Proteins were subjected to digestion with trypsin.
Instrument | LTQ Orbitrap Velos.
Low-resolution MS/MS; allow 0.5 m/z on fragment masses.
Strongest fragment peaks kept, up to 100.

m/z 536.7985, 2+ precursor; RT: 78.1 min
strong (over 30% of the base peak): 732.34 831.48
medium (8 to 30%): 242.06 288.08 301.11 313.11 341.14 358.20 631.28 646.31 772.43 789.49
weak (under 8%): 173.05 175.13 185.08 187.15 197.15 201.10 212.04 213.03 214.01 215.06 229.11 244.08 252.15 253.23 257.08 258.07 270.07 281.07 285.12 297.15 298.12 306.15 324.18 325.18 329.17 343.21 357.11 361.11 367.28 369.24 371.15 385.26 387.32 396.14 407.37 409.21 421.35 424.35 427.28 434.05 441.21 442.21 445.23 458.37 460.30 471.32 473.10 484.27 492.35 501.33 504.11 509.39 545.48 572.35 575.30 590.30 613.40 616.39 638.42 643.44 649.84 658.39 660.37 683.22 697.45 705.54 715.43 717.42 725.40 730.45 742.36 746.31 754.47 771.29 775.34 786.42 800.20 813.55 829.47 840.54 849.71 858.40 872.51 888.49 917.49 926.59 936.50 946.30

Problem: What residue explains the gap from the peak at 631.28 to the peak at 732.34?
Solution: Gap 101.06: threonine (T), residue mass 101.05.

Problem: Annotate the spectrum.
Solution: y7 = 732.34 | y8 = 831.48 | b3 = 242.06 | y6 = 631.28 | a4 = 313.11 | b4 = 341.14 | y3 = 301.11 | y4 = 358.20 | b8 = 772.43 | b7 = 715.43 | b5 = 442.21 | y5 = 471.32 | y10(2+) = 501.33 | y2 = 244.08

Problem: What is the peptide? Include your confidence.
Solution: AGLVTC[+57.0215]IGGPK
Certainty: 99%
Also possible: -

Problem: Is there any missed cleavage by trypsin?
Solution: Missed sites: 0.